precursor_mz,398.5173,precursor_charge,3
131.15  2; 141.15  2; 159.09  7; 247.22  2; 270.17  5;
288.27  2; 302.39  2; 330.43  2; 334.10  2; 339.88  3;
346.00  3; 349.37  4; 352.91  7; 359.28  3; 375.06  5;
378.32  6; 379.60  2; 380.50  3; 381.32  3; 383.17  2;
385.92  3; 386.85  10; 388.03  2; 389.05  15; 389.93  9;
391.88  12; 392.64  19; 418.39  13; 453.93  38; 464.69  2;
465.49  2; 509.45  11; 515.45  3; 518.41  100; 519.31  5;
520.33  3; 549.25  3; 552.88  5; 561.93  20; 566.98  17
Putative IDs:
  ASEAMTFHGSR: high, 99%
Calculated mass: 1192.5295 Da
Intensity explained: 63%
Bond coverage: 5 of 10
Protein match: Transmembrane protein 256-like protein (A0A8W8IG60)
Species: Magallana gigas
Measured neutral mass: 1192.530 Da
Annotated peaks:
| m/z | ion |
|---|---|
| 131.15 | a2 |
| 159.09 | b2 |
| 270.17 | b3-H2O |
| 352.91 | y6^2 |
| 359.28 | b4 |
| 392.64 | prec-H2O^3 |
| 418.39 | y7^2 |
| 453.93 | y8^2 |
| 509.45 | y9-H2O^2 |
| 518.41 | y9^2 |
| 561.93 | y10^2 |

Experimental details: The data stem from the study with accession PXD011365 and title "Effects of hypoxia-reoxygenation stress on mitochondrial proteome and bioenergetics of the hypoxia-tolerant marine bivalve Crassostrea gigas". Sample origin: Magallana gigas. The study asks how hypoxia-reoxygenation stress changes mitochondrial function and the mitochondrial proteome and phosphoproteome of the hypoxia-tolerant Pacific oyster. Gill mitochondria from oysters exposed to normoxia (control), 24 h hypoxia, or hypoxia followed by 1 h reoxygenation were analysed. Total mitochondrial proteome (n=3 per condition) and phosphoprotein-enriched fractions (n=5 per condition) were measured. Sample conditions: material: gill mitochondria; extract: phosphoprotein-enriched mitochondrial proteins. Protein digestion was performed with trypsin. The fragments were produced by CID. MS2 resolution: low (0.5 m/z tolerance).